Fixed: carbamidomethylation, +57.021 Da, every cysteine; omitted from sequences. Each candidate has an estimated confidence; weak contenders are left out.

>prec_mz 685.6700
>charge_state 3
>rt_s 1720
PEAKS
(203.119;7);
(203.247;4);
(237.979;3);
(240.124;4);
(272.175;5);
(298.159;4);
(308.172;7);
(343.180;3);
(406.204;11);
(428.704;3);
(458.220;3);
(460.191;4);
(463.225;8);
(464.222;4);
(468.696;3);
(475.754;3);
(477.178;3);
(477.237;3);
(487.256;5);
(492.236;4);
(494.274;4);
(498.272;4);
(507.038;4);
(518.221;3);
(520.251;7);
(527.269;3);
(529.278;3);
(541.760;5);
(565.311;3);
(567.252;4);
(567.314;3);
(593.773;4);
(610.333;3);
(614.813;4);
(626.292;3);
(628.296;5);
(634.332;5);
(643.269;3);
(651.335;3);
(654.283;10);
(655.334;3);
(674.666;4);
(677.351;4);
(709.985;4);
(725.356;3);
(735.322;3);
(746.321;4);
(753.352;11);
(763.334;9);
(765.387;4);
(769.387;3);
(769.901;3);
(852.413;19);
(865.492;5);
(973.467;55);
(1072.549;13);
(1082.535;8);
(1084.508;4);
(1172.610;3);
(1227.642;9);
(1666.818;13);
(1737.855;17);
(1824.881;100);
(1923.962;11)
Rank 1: MVSAEASAHVVPLENGGGSSR - 0.99
Modifications: none
Chemical formula: C84H139N27O31S
Intensity explained: 59%
Cleavages seen: 11 of 20
Protein: PAS-containing EAL phosphodiesterase (CCNA_01140, A0A0H3C782)
Residues: 218-238
Protein's organism: Caulobacter vibrioides
Order taken from the database: A6-V10, P12-L13, E14-N15, G18-R21
Annotation: 1824.881 is y19; 973.467 is y10; 1737.855 is y18; 1072.549 is y11; 1666.818 is y17; 1923.962 is y20; 406.204 is y4; 763.334 is y8; 1082.535 is b11; 463.225 is y5; 203.119 is a2; 520.251 is y6; 308.172 is int. AHV; 541.760 is b11²⁺; 492.236 is b10²⁺; 518.221 is b5; 769.387 is y16²⁺; 725.356 is y15-NH3²⁺

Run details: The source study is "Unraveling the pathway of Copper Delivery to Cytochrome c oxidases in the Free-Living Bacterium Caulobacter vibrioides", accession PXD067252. The sample was prepared from Caulobacter vibrioides NA1000. Sample details: strain: NA1000; material: whole cells. Proteins were proteolysed with trypsin. Measurements were performed with timsTOF Pro as the instrument.